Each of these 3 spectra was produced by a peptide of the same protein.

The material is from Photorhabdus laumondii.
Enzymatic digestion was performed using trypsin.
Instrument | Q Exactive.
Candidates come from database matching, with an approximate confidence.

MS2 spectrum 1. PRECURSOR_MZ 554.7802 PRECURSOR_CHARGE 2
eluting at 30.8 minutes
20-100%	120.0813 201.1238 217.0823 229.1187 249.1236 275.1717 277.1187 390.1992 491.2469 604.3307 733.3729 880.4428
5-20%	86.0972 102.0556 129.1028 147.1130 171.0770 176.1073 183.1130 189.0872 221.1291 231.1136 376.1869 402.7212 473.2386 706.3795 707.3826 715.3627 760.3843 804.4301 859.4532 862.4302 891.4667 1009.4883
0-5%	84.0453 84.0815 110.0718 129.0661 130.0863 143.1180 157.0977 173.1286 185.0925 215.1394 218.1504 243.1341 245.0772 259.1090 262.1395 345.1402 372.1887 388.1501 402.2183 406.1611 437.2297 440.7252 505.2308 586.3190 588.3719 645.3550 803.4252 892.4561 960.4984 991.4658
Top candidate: VEFEITDGAK, probability 99%
Assigned peaks:
y1: 147.1130
y2: 218.1504
y3: 275.1717
y4: 390.1992
y5: 491.2469
y6: 604.3307
y7: 733.3729
y8: 880.4428
y8²⁺: 440.7252
y9: 1009.4883
b2: 229.1187
b3: 376.1869
b4: 505.2308
y1-H2O: 129.1028
y1-NH3: 130.0863
y4-H2O: 372.1887
y5-H2O: 473.2386
y6-H2O: 586.3190
y7-H2O: 715.3627
y8-H2O: 862.4302
y9-H2O: 991.4658
a2: 201.1238
int GA: 129.0661
int TD-CO: 189.0872
int IT: 215.1394
int TD: 217.0823
int EI: 243.1341
int EF-CO: 249.1236
int EF-H2O: 259.1090
int EF: 277.1187
int TDGA: 345.1402
int EFE-H2O: 388.1501
int EFE: 406.1611
imm. E-H2O: 84.0453
imm. K-NH3: 84.0815
imm. L/I: 86.0972
imm. E: 102.0556
imm. F: 120.0813

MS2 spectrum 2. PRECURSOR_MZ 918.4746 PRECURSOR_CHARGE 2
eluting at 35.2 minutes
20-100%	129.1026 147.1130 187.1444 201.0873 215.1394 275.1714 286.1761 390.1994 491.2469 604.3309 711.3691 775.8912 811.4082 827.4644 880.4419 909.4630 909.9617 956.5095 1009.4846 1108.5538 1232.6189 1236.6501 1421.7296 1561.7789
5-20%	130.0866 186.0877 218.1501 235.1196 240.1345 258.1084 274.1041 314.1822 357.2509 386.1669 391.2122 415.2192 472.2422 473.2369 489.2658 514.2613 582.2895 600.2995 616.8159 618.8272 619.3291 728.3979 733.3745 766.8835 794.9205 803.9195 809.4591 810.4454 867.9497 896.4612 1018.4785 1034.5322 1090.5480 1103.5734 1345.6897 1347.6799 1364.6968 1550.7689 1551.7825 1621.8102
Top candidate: TLAEGQKVEFEITDGAK, probability 99%
Assigned peaks:
y1: 147.1130
y2: 218.1501
y3: 275.1714
y4: 390.1994
y5: 491.2469
y6: 604.3309
y7: 733.3745
y8: 880.4419
y9: 1009.4846
y10: 1108.5538
y11: 1236.6501
y11²⁺: 618.8272
y12: 1364.6968
y13: 1421.7296
y13²⁺: 711.3691
y14: 1550.7689
y14²⁺: 775.8912
y15: 1621.8102
y15²⁺: 811.4082
y16²⁺: 867.9497
b2: 215.1394
b3: 286.1761
b4: 415.2192
b5: 472.2422
b6: 600.2995
b7: 728.3979
b8: 827.4644
b9: 956.5095
b10: 1103.5734
b11: 1232.6189
b11²⁺: 616.8159
b12: 1345.6897
b14: 1561.7789
y1-H2O: 129.1026
y1-NH3: 130.0866
y5-H2O: 473.2369
y10-H2O: 1090.5480
y12-NH3: 1347.6799
y14-H2O²⁺: 766.8835
b6-H2O: 582.2895
b8-H2O: 809.4591
a2: 187.1444
parent-H2O²⁺: 909.4630
parent-NH3²⁺: 909.9617
int GQ: 186.0877
int AE: 201.0873
int AEG: 258.1084
int TDG: 274.1041
int GQK: 314.1822
int AEGQ: 386.1669
y11²⁺+i: 619.3291
y14+i: 1551.7825

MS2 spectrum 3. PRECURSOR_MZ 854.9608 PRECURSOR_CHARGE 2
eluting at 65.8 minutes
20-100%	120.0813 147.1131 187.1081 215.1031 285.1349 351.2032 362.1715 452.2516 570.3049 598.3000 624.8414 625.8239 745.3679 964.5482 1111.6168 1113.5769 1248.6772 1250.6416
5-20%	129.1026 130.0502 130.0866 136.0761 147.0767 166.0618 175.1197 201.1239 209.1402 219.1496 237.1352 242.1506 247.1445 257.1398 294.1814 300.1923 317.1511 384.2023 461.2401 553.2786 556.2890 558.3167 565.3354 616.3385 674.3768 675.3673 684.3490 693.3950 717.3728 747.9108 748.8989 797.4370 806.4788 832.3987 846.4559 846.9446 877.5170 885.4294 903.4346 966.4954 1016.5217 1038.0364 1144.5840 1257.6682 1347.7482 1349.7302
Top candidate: DVFVHFSAIQITGFK, probability 99%
Assigned peaks:
y1: 147.1131
y2: 294.1814
y3: 351.2032
y4: 452.2516
y5: 565.3354
y6: 693.3950
y7: 806.4788
y8: 877.5170
y9: 964.5482
y10: 1111.6168
y11: 1248.6772
y11²⁺: 624.8414
y12: 1347.7482
y12²⁺: 674.3768
y13²⁺: 747.9108
y14²⁺: 797.4370
b2: 215.1031
b3: 362.1715
b4: 461.2401
b5: 598.3000
b6: 745.3679
b7: 832.3987
b8: 903.4346
b9: 1016.5217
b10: 1144.5840
b11: 1257.6682
y1-H2O: 129.1026
y1-NH3: 130.0866
b8-H2O: 885.4294
a2: 187.1081
a5: 570.3049
a6: 717.3728
int VH-CO: 209.1402
int VF-CO: 219.1496
int VH: 237.1352
int IQ: 242.1506
int VF: 247.1445
int HF-CO: 257.1398
int HF: 285.1349
int FVH: 384.2023
imm. F: 120.0813

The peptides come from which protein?
Cold shock-like protein (cspE, Q7N769).

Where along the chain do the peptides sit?
DVFVHFSAIQITGFK (29-43), TLAEGQKVEFEITDGAK (44-60), VEFEITDGAK (51-60).

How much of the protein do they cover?
32 of its 70 residues (46%).